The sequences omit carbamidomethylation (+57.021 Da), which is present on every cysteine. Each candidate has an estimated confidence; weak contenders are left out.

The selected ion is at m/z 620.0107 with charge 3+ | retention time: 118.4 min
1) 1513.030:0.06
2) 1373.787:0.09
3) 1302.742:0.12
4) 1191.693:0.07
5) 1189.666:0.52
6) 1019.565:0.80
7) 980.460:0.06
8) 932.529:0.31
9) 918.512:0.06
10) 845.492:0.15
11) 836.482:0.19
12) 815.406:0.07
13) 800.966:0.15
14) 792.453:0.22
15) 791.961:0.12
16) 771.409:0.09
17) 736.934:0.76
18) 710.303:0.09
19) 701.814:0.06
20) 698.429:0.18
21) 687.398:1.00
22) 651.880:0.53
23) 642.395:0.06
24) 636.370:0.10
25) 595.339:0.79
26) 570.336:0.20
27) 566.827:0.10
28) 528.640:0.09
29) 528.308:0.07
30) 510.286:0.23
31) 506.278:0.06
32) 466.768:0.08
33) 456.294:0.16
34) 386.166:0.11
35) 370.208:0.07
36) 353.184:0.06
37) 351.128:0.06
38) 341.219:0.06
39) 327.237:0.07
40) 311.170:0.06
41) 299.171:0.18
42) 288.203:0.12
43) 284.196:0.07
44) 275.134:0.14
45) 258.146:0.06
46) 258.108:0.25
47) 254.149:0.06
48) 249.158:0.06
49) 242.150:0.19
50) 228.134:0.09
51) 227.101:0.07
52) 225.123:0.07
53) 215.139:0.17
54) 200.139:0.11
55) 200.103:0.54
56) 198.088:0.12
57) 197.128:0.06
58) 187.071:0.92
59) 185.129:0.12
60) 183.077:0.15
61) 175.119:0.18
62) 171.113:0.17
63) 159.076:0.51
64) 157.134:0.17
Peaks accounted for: internal AI-28 157.134; a2 159.076; internal VA 171.113; y1 175.119; internal AI 185.129; b2 187.071; internal AQ 200.103; internal QV-28 200.139; internal QV 228.134; internal AIG 242.150; b3 258.108; internal GIS 258.146; internal VAI 284.196; internal AQV 299.171; internal VAIG 341.219; internal AQVA 370.208; b4 386.166; y4 456.294; y8^2 466.768; y9^2 510.286; y10^2 566.827; y5 570.336; y11^2 595.339; y12^2 651.880; y13^2 687.398; y6 698.429; y14^2 736.934; y15-18^2 791.961; y15-17^2 792.453; y15^2 800.966; y16^2 836.482; y7 845.492; y8 932.529; y9 1019.565; y11 1189.666; y12 1302.742; y13 1373.787
Candidate: GEAQVAIGISSFKNPLAR (prob. 0.99)
Modifications: none
Mass error: -0.3 ppm
Cleavages seen: 14 of 17
Protein: Reverse gyrase 1 (rgy1, O67037)
Position in protein: 364-381
Measured neutral mass: 1857.010 Da
Order not shown by the fragments: G1-E2, P15-A17

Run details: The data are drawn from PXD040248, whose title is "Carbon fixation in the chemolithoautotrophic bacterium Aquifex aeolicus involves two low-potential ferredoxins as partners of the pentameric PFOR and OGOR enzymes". Source species: Aquifex aeolicus. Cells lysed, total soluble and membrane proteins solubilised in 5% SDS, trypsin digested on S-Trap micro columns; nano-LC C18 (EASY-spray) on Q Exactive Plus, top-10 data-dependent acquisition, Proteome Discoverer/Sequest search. Conditions of this sample: strain: VF5; material: cells; medium: SME mineral medium with H2/CO2 and thiosulfate; time: late exponential phase; extract: soluble fraction. The protease used was trypsin. The fragmentation method was HCD.